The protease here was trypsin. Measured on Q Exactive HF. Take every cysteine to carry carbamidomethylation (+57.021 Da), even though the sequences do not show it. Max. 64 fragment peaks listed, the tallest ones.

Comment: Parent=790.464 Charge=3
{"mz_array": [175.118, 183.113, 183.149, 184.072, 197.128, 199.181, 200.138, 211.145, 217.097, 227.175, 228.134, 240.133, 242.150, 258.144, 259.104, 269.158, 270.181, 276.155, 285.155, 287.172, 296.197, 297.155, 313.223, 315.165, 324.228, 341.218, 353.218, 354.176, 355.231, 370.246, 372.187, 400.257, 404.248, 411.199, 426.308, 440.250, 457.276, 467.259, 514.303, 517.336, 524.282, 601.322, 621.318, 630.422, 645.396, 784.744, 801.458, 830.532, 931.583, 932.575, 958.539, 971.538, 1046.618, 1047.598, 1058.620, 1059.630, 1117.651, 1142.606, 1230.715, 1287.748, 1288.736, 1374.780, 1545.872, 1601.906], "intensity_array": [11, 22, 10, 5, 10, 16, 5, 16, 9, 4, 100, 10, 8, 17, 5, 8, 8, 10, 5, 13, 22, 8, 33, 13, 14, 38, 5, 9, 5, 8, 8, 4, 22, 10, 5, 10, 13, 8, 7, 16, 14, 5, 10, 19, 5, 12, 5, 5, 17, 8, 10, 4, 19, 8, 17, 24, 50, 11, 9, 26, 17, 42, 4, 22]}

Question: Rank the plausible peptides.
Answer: AGVLIGSGIGGLSGIADTSILLKEK 90%

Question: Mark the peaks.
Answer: 228.134 -> b3, 1117.651 -> y10, 1374.780 -> y13, 341.218 -> b4, 313.223 -> a4, 1287.748 -> y12, 404.248 -> y3, 1601.906 -> y16, 630.422 -> y5, 1046.618 -> y9, 258.144 -> y2-H2O, 931.583 -> y8, 517.336 -> y4, 199.181 -> internal-LI-CO, 315.165 -> internal-IGSG, 276.155 -> y2, 958.539 -> y20^2, 1230.715 -> y11, 242.150 -> internal-GIA, 270.181 -> internal-GVL, 1047.598 -> b23^2, 830.532 -> y7, 200.138 -> a3, 285.155 -> internal-GIGG, 801.458 -> y16^2, 227.175 -> internal-LI

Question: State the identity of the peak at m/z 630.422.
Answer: The identity of the m/z 630.422 peak is y5: the last 5 residues (LLKEK), charge 1+.

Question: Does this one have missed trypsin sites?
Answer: 1 (after K23).

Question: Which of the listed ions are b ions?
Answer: b3, b4 and b23.